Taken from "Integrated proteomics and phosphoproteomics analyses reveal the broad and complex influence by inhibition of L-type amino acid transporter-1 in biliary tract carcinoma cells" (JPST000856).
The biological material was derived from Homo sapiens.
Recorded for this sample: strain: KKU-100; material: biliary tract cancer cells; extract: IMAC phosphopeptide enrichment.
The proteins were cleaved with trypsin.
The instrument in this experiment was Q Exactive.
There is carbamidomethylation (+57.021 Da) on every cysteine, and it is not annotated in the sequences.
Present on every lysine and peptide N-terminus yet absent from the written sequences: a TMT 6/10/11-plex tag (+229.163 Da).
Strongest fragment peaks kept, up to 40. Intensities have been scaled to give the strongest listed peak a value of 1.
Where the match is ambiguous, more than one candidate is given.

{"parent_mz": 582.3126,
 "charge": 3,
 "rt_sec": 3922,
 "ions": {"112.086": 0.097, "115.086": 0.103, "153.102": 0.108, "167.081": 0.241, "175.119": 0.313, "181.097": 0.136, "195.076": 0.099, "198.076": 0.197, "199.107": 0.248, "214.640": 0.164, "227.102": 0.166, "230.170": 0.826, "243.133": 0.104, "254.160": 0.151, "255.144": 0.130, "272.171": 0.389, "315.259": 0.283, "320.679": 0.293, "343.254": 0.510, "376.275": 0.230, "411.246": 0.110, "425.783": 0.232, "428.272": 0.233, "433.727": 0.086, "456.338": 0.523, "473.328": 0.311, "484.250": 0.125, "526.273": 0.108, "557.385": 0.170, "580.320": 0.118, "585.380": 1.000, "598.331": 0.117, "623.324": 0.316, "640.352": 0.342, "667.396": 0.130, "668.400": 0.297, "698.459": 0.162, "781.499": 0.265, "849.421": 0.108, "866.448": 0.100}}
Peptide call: ILELT(+79.97)PEPDRPR
Assignment confidence: near certain, 99%
Next best: nothing close
PTMs: phosphorylation on T5
Chemical formula: C71[13C]4H127N19[15N]O25P
Monoisotopic mass: 1743.9123 Da
Intensity explained: 75%
Cleavages seen: 9 of 11
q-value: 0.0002
Observed mass: 1743.916 Da
Peak labels:
112.09 → imm R-NH3
175.12 → y1
199.11 → int PE-CO
214.64 → y3²⁺
227.10 → int PE
230.17 → cleaved tag
243.13 → int LE
254.16 → y2-H2O
255.14 → y2-NH3
272.17 → y2
315.26 → a1
320.68 → y5²⁺
343.25 → b1
411.25 → y3-NH3
428.27 → y3
433.73 → y7²⁺
456.34 → b2
526.27 → y4-NH3
557.39 → a3
585.38 → b3
623.32 → y5-NH3
640.35 → y5
698.46 → b4
781.50 → b5-H3PO4
849.42 → y7-NH3
866.45 → y7